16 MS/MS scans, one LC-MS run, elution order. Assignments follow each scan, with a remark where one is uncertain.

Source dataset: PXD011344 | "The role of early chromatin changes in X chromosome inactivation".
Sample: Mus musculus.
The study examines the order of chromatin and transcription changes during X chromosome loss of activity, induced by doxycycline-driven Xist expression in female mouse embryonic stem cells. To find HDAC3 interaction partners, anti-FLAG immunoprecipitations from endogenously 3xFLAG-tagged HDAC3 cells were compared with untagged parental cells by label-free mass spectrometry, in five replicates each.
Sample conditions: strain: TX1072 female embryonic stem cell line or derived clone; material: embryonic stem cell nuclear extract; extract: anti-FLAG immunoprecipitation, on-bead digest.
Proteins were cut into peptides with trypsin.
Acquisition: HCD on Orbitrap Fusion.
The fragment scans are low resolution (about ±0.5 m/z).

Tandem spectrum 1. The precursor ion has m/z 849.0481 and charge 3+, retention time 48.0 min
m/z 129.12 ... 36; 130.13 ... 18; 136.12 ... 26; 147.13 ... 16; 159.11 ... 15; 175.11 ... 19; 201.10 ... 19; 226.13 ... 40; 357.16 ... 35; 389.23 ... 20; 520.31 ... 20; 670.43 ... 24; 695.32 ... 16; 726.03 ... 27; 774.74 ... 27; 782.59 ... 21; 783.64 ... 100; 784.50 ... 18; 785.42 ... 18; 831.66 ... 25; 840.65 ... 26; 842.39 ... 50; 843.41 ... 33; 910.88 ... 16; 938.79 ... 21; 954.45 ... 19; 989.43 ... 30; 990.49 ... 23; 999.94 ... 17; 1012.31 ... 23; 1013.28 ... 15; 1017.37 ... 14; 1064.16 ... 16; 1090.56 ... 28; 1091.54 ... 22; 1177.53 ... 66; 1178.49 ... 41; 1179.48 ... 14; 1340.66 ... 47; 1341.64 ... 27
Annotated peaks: none
Candidate: none found

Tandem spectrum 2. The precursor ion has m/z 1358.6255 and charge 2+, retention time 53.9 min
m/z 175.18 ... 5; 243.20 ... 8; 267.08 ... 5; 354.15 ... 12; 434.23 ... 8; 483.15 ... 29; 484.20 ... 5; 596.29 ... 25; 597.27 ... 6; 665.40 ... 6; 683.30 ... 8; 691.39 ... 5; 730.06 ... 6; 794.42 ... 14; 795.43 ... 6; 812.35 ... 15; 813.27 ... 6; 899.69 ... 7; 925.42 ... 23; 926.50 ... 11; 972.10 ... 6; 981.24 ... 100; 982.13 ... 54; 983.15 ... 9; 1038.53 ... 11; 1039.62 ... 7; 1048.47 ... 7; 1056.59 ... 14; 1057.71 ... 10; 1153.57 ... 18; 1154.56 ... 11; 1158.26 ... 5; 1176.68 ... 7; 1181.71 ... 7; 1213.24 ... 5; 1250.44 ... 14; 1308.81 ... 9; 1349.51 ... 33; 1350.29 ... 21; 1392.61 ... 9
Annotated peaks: 1349.51 -> p-H2O 2+; 483.15 -> b4; 596.29 -> b5; 925.42 -> b8; 1153.57 -> b10; 812.35 -> b7; 1250.44 -> y21 2+; 794.42 -> b7-H2O; 354.15 -> b3; 1154.56 -> b10 13C; 926.50 -> b8 13C; 1038.53 -> b9; 1392.61 -> y11; 683.30 -> b6; 434.23 -> y3; 1176.68 -> y9; 1039.62 -> b9 13C; 1181.71 -> y20 2+; 1048.47 -> y8; 665.40 -> b6-H2O; 795.43 -> b7-H2O 13C; 813.27 -> b7 13C; 597.27 -> b5 13C; 175.18 -> y1; 691.39 -> y5; 484.20 -> b4 13C
Candidate: SEHEISEIIDGLSEQENNEKQMR at M+1
How sure: fair, 75%
Runners-up: other [speculative, 25%]

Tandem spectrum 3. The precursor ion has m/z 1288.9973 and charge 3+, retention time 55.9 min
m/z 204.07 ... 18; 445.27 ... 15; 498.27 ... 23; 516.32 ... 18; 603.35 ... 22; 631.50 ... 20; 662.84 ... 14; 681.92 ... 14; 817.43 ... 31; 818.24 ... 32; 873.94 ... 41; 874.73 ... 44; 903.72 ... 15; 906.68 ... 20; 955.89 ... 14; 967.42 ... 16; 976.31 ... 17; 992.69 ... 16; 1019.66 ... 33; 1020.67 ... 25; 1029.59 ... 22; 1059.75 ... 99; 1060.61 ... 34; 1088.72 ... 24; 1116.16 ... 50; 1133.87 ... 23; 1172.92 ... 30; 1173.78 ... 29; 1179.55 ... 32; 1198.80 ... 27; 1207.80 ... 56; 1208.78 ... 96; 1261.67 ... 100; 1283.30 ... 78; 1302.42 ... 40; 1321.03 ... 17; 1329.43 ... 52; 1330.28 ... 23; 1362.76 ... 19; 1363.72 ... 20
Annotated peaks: 1261.67 -> y14; 1059.75 -> y23 2+; 1208.78 -> y26 2+; 1207.80 -> b11; 1329.43 -> y29 2+; 1116.16 -> y24 2+ or b22 2+; 873.94 -> b17 2+; 1302.42 -> b26 2+; 1019.66 -> b9; 1172.92 -> b23 2+; 1088.72 -> b10-H2O; 498.27 -> b4; 603.35 -> y6; 906.68 -> b8; 1363.72 -> y15 13C; 631.50 -> y14 2+; 1362.76 -> y15; 516.32 -> y5; 992.69 -> b20-H2O 2+; 445.27 -> y4
Candidate: ILRDVHTALSTPGSGQLPGTNDLASTPGSGSSSVSAGLQK at M+1
How sure: tentative, 40%
Runners-up: other [tentative, 60%]

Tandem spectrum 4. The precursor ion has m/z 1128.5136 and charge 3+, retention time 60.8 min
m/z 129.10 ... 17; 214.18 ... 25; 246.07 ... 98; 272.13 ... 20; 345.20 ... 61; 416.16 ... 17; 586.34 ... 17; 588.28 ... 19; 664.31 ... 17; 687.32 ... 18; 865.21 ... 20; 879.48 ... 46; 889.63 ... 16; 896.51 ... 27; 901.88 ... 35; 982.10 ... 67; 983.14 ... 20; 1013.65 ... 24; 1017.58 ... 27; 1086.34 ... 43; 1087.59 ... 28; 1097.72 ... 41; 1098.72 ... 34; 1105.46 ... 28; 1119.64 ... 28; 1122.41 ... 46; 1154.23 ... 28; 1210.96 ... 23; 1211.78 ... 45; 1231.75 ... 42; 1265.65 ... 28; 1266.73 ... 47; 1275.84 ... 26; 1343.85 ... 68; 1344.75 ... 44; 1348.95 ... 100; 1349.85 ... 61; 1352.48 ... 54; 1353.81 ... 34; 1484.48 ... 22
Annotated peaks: 1348.95 -> y24 2+; 246.07 -> b2; 982.10 -> y17 2+; 345.20 -> b3; 879.48 -> y8; 1211.78 -> y22 2+; 1154.23 -> y21 2+; 1265.65 -> y11; 1017.58 -> y18 2+; 1275.84 -> y23 2+; 1484.48 -> y27 2+; 272.13 -> y2; 865.21 -> y15 2+; 588.28 -> b6; 687.32 -> b7; 416.16 -> b4; 664.31 -> y6
Candidate: MNVAGDVFQN[+0.9840]GESAPHHNPDSWISQSASFPR
How sure: tentative, 50%
Runners-up: MNVAGDVFQNGESAPHHNPDSWISQSASFPR at M+1 [speculative, 25%]; MNVAGDVFQ[+0.9840]NGESAPHHNPDSWISQSASFPR [speculative, 10%]

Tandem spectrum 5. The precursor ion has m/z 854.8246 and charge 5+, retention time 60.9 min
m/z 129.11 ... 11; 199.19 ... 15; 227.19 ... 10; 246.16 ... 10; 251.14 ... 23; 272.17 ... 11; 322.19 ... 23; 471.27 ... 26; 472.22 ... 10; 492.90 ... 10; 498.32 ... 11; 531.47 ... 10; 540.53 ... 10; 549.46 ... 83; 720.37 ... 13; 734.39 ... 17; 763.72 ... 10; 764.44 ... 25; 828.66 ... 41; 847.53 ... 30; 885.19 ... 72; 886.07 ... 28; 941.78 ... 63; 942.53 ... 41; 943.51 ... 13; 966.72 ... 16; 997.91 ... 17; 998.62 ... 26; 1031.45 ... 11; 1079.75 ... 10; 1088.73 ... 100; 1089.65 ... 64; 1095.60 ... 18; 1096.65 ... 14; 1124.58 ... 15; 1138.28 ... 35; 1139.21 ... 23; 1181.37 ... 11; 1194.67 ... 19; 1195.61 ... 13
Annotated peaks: 1088.73 -> y29 3+ or b19 2+; 885.19 -> y16 2+; 941.78 -> y17 2+; 828.66 -> y15 2+; 1138.28 -> b20 2+; 998.62 -> y9; 471.27 -> b4; 764.44 -> b7; 1095.60 -> y10; 1096.65 -> y10 13C; 129.11 -> a1 or y1-H2O; 1181.37 -> b11; 1031.45 -> b18 2+; 246.16 -> y2; 472.22 -> b4 13C
Candidate: RLSNPPVENSSYKN[+0.9840]DDDEDVIILEENSTPKPAVDLEVK
How sure: tentative, 40%
Runners-up: RLSNPPVEN[+0.9840]SSYKNDDDEDVIILEENSTPKPAVDLEVK [speculative, 25%]; RLSNPPVENSSYKNDDDEDVIILEENSTPKPAVDLEVK at M+1 [speculative, 5%]; other [speculative, 30%]

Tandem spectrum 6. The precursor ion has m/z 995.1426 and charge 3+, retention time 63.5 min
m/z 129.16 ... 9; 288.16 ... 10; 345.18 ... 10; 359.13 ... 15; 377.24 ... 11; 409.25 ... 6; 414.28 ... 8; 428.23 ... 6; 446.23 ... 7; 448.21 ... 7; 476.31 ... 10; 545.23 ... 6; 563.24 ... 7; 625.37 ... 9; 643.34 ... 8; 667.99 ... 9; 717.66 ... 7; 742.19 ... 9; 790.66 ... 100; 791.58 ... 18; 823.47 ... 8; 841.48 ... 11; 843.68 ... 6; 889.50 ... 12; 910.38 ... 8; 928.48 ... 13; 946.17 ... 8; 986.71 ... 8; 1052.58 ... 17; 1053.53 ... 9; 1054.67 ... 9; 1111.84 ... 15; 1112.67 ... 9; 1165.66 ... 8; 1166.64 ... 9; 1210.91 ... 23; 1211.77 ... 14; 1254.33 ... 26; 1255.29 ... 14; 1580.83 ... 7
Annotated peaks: 790.66 -> y14 2+; 1254.33 -> y23 2+; 1210.91 -> y22 2+; 1052.58 -> y9; 1111.84 -> y20 2+; 359.13 -> b4-H2O; 889.50 -> y8; 841.48 -> b9-NH3; 377.24 -> b4; 288.16 -> b3-H2O; 476.31 -> b5; 1053.53 -> y9 13C; 742.19 -> y13 2+ or b15-H2O 2+; 129.16 -> y1-H2O; 643.34 -> b7-NH3; 1165.66 -> y10; 448.21 -> a5; 563.24 -> b6; 545.23 -> b6-H2O
Candidate: MSSAVSPTPDITSEPPGYIYSSNFHAVK at M+1
How sure: tentative, 40%
Runners-up: other [tentative, 60%]

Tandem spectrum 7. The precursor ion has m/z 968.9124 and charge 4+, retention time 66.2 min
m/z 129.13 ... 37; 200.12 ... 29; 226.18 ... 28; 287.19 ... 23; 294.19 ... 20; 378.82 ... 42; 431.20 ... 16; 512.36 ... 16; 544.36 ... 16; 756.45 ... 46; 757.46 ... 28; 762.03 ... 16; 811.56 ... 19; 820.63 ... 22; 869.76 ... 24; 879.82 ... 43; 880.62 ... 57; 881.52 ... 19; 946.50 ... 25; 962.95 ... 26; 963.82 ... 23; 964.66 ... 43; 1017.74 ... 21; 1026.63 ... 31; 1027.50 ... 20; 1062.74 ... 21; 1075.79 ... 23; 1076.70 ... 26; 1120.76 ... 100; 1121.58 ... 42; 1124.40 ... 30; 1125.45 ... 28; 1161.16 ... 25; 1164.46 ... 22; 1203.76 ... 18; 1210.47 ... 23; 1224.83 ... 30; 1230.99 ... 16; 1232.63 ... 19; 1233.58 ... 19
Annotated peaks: 129.13 -> y1-H2O or b2 2+; 226.18 -> y2-H2O; 1161.16 -> y20-H2O 2+; 1210.47 -> y10; 1075.79 -> b18 2+
Candidate: QQLEEEEEQFSGVQMDENVLNANSEEEM[+15.9949]EDTPK at M+1
How sure: tentative, 50%
Runners-up: other [tentative, 50%]

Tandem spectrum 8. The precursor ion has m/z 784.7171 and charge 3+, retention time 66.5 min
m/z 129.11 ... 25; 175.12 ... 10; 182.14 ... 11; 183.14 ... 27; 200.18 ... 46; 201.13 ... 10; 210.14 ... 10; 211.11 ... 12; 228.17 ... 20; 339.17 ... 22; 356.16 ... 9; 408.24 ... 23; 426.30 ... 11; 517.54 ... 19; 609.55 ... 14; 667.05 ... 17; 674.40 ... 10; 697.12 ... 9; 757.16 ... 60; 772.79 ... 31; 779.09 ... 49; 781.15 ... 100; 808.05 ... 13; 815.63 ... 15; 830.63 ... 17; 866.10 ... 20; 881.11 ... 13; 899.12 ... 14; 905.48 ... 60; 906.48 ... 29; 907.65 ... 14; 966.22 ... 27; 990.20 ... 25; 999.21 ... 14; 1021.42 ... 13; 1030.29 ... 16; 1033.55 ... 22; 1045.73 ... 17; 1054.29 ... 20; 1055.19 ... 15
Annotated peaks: 781.15 -> y14 2+; 905.48 -> y8; 779.09 -> p-H2O 3+; 200.18 -> a2; 906.48 -> y8 13C; 990.20 -> y18-H2O 2+; 1033.55 -> y9; 339.17 -> b3-NH3; 228.17 -> b2; 517.54 -> y9 2+; 667.05 -> y12 2+; 899.12 -> y16 2+; 609.55 -> y11 2+; 999.21 -> y18 2+; 211.11 -> b2-NH3; 426.30 -> b4-NH3; 210.14 -> b2-H2O; 175.12 -> y1; 356.16 -> b3
Candidate: QVQSLTC[+31.9898]EVDALKGTNESLER
How sure: speculative, 35%
Runners-up: other [fair, 65%]

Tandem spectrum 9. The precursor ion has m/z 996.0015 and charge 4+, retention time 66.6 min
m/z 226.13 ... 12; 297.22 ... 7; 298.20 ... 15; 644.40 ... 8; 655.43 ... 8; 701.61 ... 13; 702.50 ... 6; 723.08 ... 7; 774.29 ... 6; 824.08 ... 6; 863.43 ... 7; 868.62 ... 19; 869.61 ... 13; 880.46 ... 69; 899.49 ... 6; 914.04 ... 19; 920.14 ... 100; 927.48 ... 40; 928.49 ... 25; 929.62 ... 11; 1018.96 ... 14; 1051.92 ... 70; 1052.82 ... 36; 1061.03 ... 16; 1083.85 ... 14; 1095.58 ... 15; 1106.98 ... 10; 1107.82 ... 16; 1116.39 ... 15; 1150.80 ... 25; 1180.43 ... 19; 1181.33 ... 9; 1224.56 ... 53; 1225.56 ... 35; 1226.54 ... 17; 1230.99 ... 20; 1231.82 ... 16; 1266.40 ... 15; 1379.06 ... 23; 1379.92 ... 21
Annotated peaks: 1051.92 -> y21 2+; 1224.56 -> b11; 927.48 -> b8; 1225.56 -> b11 13C; 928.49 -> b8 13C; 1379.06 -> y27 2+; 1230.99 -> y24 2+; 868.62 -> y9; 1180.43 -> y23 2+; 1231.82 -> y12; 1095.58 -> b10; 1266.40 -> y25 2+; 1018.96 -> y30 3+; 701.61 -> y21 3+; 869.61 -> y9 13C; 644.40 -> b5; 824.08 -> y17 2+; 899.49 -> a8
Candidate: RQETEGPEPAEPQATEQPQMVSAEAGHLLPAAAVQAIK at M+1
How sure: fair, 80%
Runners-up: RQETEGPEPAEPQATEQPQ[+0.9840]MVSAEAGHLLPAAAVQAIK [speculative, 5%]; other [speculative, 15%]

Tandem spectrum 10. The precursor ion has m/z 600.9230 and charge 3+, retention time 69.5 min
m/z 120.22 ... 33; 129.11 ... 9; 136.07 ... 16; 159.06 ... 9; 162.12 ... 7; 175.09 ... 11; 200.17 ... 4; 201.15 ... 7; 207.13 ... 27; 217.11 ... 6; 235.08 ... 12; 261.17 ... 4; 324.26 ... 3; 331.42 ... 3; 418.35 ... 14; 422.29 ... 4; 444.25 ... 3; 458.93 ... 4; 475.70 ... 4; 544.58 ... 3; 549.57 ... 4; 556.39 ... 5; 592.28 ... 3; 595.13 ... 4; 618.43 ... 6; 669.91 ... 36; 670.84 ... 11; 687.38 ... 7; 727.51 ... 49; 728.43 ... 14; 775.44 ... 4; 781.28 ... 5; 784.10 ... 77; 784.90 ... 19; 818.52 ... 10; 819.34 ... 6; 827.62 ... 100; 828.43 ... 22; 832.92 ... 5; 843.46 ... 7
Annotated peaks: 827.62 -> y14 2+; 784.10 -> y13 2+; 727.51 -> y12 2+; 669.91 -> y11 2+; 120.22 -> immonium F; 207.13 -> a2; 418.35 -> b8-H2O 2+; 235.08 -> b2; 175.09 -> y1; 818.52 -> y14-H2O 2+; 687.38 -> y5-NH3; 618.43 -> y10 2+; 217.11 -> b2-H2O; 556.39 -> y4-NH3; 595.13 -> p-H2O 3+; 475.70 -> b9 2+; 331.42 -> y2; 444.25 -> y3
Candidate: FSLDCPSCD[-18.0106]M[+15.9949]MELRR
How sure: tentative, 40%
Runners-up: FSLDCPS[-18.0106]CDM[+15.9949]MELRR [speculative, 35%]; FSLDCPSCDM[+15.9949]ME[-18.0106]LRR [speculative, 5%]; FSLDCPSCDMM[+15.9949]E[-18.0106]LRR [speculative, 5%]; other [speculative, 15%]
Same sequence; the site is what is uncertain.

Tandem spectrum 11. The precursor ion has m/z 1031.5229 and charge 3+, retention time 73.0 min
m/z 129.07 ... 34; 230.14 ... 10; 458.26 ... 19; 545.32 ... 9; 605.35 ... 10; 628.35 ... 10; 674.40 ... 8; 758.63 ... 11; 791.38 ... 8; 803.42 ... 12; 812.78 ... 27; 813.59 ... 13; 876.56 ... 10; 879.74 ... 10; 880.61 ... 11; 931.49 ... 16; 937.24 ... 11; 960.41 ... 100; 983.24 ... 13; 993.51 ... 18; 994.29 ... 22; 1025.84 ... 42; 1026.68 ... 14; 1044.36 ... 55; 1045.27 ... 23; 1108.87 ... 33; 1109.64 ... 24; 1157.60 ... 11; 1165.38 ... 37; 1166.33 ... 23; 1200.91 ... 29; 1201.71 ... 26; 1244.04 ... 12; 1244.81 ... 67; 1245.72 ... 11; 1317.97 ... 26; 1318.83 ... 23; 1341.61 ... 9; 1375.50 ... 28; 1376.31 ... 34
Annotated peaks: 1044.36 -> y8 or y17 2+; 1165.38 -> y19 2+; 129.07 -> y1-H2O; 1108.87 -> y18 2+; 1200.91 -> y20 2+ or b21-H2O 2+; 1375.50 -> y23 2+; 1317.97 -> y22 2+; 458.26 -> b4; 993.51 -> y25 3+; 931.49 -> y7; 803.42 -> y6; 1244.04 -> y21 2+; 1157.60 -> y9; 758.63 -> y12 2+; 879.74 -> y14 2+; 605.35 -> b5; 876.56 -> b8; 545.32 -> y4; 674.40 -> y5
Candidate: LTKDFSALESQLQDTQELLQEENRQK at M+1
How sure: fair, 75%
Runners-up: LTKDFSALESQLQ[+0.9840]DTQELLQEENRQK [speculative, 5%]; other [speculative, 20%]

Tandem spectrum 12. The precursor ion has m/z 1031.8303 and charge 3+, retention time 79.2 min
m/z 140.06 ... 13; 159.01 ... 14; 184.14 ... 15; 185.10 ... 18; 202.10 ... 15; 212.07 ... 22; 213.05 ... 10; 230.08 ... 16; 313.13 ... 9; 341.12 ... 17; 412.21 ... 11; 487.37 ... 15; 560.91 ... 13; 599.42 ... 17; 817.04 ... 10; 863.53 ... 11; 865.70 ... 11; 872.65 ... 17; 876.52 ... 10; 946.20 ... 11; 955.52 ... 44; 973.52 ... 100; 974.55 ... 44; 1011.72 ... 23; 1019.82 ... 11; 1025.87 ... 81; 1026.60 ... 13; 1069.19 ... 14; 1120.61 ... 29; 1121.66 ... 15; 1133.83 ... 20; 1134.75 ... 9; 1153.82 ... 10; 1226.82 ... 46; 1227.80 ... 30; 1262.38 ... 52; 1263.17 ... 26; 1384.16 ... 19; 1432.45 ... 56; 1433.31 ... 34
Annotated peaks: 973.52 -> y8; 1025.87 -> p-H2O 3+; 1432.45 -> y25 2+; 1262.38 -> y22 2+; 1226.82 -> y21 2+; 955.52 -> y25 3+ or y8-H2O; 974.55 -> y8 13C; 1120.61 -> y9; 212.07 -> b2-H2O; 1133.83 -> y20 2+; 1384.16 -> y24 2+; 872.65 -> b16 2+; 599.42 -> y5; 230.08 -> b2; 487.37 -> y8 2+; 202.10 -> a2; 1121.66 -> y9 13C; 159.01 -> immonium W; 560.91 -> y9 2+; 863.53 -> b16-H2O 2+; 876.52 -> y7
Candidate: QTPGWAWEDRPSSTGSTQ[+0.9840]FPYNPLTIR
How sure: tentative, 60%
Runners-up: QTPGWAWEDRPSSTGSTQFPYNPLTIR at M+1 [speculative, 25%]; other [speculative, 15%]
The extra dalton could be deamidation or an isotope peak.

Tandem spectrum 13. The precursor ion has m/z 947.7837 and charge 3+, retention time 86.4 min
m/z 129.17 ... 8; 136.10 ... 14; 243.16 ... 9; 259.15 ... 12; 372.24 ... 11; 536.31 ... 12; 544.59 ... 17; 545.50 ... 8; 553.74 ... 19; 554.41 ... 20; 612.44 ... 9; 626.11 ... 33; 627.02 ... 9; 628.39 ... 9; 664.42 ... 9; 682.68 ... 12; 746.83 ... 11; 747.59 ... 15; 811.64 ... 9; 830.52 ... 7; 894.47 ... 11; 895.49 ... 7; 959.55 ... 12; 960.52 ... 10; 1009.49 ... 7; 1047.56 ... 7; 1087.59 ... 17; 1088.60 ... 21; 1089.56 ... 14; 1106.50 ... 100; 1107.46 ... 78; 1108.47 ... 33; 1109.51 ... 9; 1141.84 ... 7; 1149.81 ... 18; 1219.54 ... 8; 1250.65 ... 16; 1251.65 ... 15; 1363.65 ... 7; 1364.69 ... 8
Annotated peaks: 1106.50 -> y10; 1107.46 -> y10 13C; 626.11 -> b10 2+; 553.74 -> y10 2+; 544.59 -> b9 2+; 1087.59 -> b9; 1250.65 -> b10; 1251.65 -> b10 13C; 136.10 -> immonium Y; 682.68 -> b11 2+; 536.31 -> y5; 959.55 -> b8; 746.83 -> b12 2+; 894.47 -> y8; 243.16 -> y2-H2O; 664.42 -> y6; 811.64 -> b13 2+; 1219.54 -> y11; 129.17 -> y1-H2O; 1363.65 -> b11; 895.49 -> y8 13C; 830.52 -> b7; 1009.49 -> y9
Candidate: GLFEQRVEQYLEELPDTEQSGMNK at M+1
How sure: fair, 75%
Runners-up: GLFEQRVEQ[+0.9840]YLEELPDTEQSGMNK [speculative, 10%]; other [speculative, 15%]
The extra dalton could be deamidation or an isotope peak.

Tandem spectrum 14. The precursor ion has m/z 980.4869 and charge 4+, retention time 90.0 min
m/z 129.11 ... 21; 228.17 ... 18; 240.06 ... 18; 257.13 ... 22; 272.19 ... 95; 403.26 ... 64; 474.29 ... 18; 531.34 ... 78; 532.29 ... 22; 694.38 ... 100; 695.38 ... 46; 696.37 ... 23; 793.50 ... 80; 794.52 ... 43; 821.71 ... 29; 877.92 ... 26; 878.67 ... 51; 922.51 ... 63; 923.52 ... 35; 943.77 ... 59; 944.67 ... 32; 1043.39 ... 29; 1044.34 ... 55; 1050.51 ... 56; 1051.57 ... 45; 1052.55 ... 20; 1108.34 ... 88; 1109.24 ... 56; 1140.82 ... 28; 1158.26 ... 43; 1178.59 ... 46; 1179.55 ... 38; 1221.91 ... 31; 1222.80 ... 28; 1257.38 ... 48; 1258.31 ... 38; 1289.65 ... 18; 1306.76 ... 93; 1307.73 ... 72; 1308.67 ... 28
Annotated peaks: 694.38 -> y6; 272.19 -> y2; 1306.76 -> b24 2+ or y11; 1108.34 -> b20 2+; 793.50 -> y7; 531.34 -> y5; 403.26 -> y3; 922.51 -> y8; 943.77 -> b17 2+; 1050.51 -> y9; 1257.38 -> b23 2+; 695.38 -> y6 13C; 1178.59 -> y10; 1051.57 -> y9 13C; 794.52 -> y7 13C; 1179.55 -> y10 13C; 923.52 -> y8 13C; 1221.91 -> b22 2+; 1043.39 -> b19 2+; 821.71 -> b15 2+; 877.92 -> b16 2+; 532.29 -> y5 13C; 1289.65 -> y11-NH3; 474.29 -> y4
Candidate: LKDINKVAEDLESEGLMAEEVQAVQQQEVYGAMPR at M+1
How sure: fair, 75%
Runners-up: other [speculative, 25%]

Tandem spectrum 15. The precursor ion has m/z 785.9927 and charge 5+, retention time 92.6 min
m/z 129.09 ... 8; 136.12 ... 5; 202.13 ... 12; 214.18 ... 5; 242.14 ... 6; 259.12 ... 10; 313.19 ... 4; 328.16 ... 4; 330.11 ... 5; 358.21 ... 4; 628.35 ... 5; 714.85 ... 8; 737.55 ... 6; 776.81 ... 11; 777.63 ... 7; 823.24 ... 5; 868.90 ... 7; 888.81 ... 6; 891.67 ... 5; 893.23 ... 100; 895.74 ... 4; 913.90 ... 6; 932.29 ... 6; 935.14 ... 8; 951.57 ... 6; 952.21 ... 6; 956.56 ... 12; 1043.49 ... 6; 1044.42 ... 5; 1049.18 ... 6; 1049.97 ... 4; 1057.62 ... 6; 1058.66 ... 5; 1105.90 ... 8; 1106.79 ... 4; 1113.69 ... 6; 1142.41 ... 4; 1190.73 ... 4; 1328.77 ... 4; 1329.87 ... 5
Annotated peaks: 202.13 -> b2; 956.56 -> y8; 259.12 -> b3; 1105.90 -> y19 2+; 129.09 -> y1-H2O; 935.14 -> y16 2+; 1049.18 -> y18 2+; 737.55 -> y19 3+; 242.14 -> b3-NH3; 891.67 -> y15 2+; 358.21 -> b4
Candidate: NSGVPDDIFKLDDLSVLDLSHNQLTECPRELENAK at M+1
How sure: good, 85%
Runners-up: other [speculative, 15%]
Bonds covered: 8 of 34; Order not fixed by the main ion series: N1-S2, P5-V16, D18-L19, H21-C27, P28-K35

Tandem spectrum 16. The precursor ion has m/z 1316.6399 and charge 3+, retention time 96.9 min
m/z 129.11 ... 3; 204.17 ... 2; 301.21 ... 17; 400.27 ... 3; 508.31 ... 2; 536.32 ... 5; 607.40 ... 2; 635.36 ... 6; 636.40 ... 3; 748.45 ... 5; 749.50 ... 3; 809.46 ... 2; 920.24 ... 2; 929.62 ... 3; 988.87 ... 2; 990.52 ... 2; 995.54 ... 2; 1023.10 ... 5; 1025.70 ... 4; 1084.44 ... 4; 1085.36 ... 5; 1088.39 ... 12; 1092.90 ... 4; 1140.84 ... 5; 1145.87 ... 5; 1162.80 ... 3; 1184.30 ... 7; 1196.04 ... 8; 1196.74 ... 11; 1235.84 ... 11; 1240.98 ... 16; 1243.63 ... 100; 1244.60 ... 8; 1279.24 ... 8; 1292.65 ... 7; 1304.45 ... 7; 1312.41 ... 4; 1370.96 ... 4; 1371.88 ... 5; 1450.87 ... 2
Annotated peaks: 301.21 -> y3; 635.36 -> b6; 536.32 -> b5; 748.45 -> b7; 1370.96 -> y24 2+; 400.27 -> y4; 636.40 -> b6 13C; 129.11 -> y1-H2O; 508.31 -> a5; 204.17 -> y2; 607.40 -> a6
Candidate: GDILHVISQEDPNWWQAYREGDEDNQPLAGLVPGK at M+1
How sure: good, 90%
Bonds covered: 7 of 34; Order not fixed by the main ion series: G1-H5, S8-D11, P12-L31, G34-K35